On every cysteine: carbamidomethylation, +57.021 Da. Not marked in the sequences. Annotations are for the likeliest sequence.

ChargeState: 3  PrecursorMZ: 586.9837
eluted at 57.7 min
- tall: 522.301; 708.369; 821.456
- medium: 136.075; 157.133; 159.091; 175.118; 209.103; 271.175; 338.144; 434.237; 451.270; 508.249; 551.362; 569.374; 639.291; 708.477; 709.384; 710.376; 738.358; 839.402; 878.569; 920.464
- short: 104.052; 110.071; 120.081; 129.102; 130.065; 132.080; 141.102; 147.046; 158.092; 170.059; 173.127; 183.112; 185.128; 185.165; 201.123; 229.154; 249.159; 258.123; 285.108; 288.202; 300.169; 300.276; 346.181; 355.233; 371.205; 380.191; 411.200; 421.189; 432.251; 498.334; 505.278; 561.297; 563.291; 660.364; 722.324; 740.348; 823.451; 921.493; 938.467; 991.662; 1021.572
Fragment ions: 175.118 = y1+ | 288.202 = y2+ | 522.301 = y4+ | 821.456 = y6+ | 1021.572 = y8+ | 209.103 = b2+ | 338.144 = b3+ | 508.249 = b5+ | 639.291 = b6+ | 738.358 = b7+ | 839.402 = b8+ | 938.467 = b9+ | 158.092 = y1-NH3+ | 271.175 = y2-NH3+ | 434.237 = y3-NH3+ | 505.278 = y4-NH3+ | 346.181 = y5-NH3++ | 411.200 = b8-H2O++ | 920.464 = b9-H2O+ | 173.127 = internal-VT-CO | 183.112 = internal-VT-H2O | 201.123 = internal-VT | 258.123 = internal-WA | 300.169 = internal-LW | 371.205 = internal-LWA | 380.191 = internal-HEL | 421.189 = internal-WAY | 104.052 = immonium M | 110.071 = immonium H | 136.075 = immonium Y | 159.091 = immonium W
Matches:
1) AHELGMVTVLWAYLR (99%)
Monoisotopic mass: 1757.9287 Da
Matched intensity: 53%
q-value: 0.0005
Order not shown by the fragments: A1-H2, L4-G5, L10-W11, A12-Y13

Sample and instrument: Digestion protease: trypsin. For these measurements the instrument was Q Exactive HF-X.